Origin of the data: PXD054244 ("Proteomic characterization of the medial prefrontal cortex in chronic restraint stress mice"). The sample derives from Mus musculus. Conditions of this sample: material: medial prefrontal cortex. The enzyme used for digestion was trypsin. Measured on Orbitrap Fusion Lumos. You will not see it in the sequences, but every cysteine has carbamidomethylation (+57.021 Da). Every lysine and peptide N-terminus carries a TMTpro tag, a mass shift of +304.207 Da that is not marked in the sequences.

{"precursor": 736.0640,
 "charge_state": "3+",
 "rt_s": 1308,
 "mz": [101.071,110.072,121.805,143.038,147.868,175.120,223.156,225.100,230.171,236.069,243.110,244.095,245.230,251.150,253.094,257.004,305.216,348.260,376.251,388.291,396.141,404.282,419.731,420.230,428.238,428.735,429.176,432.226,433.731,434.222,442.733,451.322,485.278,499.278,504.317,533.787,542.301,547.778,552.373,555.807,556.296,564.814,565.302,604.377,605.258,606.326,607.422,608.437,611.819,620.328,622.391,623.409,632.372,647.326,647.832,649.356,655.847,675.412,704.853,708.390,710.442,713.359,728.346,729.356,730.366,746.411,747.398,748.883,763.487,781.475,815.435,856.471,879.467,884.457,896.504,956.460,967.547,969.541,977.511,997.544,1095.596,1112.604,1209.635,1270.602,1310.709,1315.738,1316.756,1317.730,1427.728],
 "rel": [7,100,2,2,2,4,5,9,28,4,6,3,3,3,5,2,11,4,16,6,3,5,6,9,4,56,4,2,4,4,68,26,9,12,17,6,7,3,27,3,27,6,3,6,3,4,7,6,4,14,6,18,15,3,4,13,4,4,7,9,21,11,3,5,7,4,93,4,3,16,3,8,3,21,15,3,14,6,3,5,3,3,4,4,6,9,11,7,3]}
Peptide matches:
  AQQDHLNQADASATK (0.99)
Mods: only the fixed ones | Chemical formula: C80[13C]14H154N24[15N]4O32 | Calculated mass: 2205.1635 Da | Precursor error: +3.0 ppm | Explained intensity: 68% | Bond coverage: 14 of 14 | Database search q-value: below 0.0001 | Protein: Protein Hook homolog 1 (Hook1, Q8BIL5) | Residues: 435-449 | Protein's organism: Mus musculus | Order not shown by the fragments: none
Assigned peaks:
H immonium	110.072
b4	747.398
b5²⁺	442.733
b7²⁺	556.296
y2	552.373
y1	451.322
b5	884.457
y4	710.442
y3	623.409
b2	504.317
b1	376.251
y5	781.475
y6	896.504
b3	632.372
b8²⁺	620.328
y7	967.547
b6²⁺	499.278
tag ion	305.216
b10²⁺	713.359
int DH-CO	225.100
b4-NH3	730.366
Q immonium	101.071
b10-NH3²⁺	704.853
a3	604.377
int NQ	243.110
b6	997.544
int DH	253.094
int HL-CO	223.156
b9-NH3²⁺ M+1	647.832
b9²⁺	655.847
b8-NH3²⁺	611.819
int NQAD	429.176
a1	348.260
y9	1209.635
b5-NH3²⁺	434.222
b11²⁺	748.883
b5-H2O²⁺	433.731
int QD	244.095
b9-NH3²⁺	647.326
b7-NH3²⁺	547.778
int HL	251.150
y8	1095.596
y6-NH3	879.467